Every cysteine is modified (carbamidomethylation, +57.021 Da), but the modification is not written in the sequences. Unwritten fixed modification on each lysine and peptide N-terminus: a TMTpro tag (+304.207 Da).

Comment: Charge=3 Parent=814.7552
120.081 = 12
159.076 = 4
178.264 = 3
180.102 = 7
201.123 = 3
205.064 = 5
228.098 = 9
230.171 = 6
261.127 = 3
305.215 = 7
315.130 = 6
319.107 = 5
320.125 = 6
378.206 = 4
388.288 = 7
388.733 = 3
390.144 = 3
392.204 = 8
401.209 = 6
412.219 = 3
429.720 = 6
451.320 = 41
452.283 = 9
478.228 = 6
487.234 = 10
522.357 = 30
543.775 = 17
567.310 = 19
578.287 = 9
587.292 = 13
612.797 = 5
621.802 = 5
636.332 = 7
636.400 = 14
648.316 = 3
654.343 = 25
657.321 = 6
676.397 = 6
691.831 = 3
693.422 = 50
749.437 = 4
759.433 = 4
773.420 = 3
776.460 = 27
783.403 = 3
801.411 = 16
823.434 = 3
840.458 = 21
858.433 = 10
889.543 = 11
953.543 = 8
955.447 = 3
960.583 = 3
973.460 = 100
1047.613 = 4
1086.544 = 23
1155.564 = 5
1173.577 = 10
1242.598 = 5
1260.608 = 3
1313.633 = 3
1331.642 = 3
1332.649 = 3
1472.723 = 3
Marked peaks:
b6: 973.46
y4: 693.42
y1: 451.32
y2: 522.36
y5-CH4SO: 776.46
b3: 654.34
b7: 1086.54
y5: 840.46
b2: 567.31
b4: 801.41
y3: 636.40
imm. F: 120.08
y6-CH4SO: 889.54
b5: 858.43
b8: 1173.58
b1: 452.28
y6: 953.54
cleaved tag: 305.22
b3-H2O: 636.33
y4-NH3: 676.40
internal FGD: 320.13
b8-H2O: 1155.56
internal M(ox)G: 205.06
internal M(ox)GN: 319.11
b9-H2O: 1242.60
internal SA: 159.08
y8-CH4SO: 1047.61
b4-H2O: 783.40
internal IM(ox): 261.13
internal LS: 201.12
b10-H2O: 1313.63
b9: 1260.61
internal M(ox)GNA: 390.14
y5-NH3++: 412.22
b6-H2O: 955.45
y7-CH4SO: 960.58
a4: 773.42
b10 M+1: 1332.65
b10: 1331.64
y5-NH3: 823.43
Sequences that fit:
- FDSFGDLSSASAIM(ox)GNAK (high, 99%)
PTMs: oxidation on M14
Share of listed intensity explained: 77%
Cleavages seen: 16 of 17
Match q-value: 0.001
Precursor neutral mass: 2441.244 Da
Cleavage: one end was not made by the enzyme
Stretches of unproven order: S11-A12

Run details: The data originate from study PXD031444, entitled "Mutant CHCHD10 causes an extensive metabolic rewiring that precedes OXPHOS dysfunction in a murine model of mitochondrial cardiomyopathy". The analysed material came from Mus musculus. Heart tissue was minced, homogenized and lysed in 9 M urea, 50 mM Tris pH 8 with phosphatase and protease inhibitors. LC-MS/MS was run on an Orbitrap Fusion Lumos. Sample details: material: heart. The proteins had been digested by trypsin. Note that the data were acquired on Orbitrap Fusion Lumos with HCD fragmentation.